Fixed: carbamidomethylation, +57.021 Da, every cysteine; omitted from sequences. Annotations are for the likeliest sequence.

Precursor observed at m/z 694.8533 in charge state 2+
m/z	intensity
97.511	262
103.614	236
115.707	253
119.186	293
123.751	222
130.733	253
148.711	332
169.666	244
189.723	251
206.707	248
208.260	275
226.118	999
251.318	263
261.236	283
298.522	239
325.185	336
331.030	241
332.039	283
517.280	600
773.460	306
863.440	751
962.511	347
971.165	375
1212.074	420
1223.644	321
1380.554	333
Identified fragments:
| m/z | ion |
|---|---|
| 517.28 | y4 |
| 863.44 | y8 |
| 962.51 | y9 |
Sequences that fit:
1. SNPQVGAAFPCIK, 90%
Error: +0.2 ppm
Backbone bonds with an ion: 3 of 12
Source protein: X-ray repair cross-complementing protein 5 (XRCC5, A0A671Z2U5)
Species: Sparus aurata
Measured neutral mass: 1387.692 Da

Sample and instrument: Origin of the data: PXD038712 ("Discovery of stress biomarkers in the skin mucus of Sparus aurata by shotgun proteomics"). Organism of origin: Sparus aurata. Experimental condition: material: skin mucus; treatment: hypoxia. Digestion of the proteins employed trypsin. Measured on Q Exactive.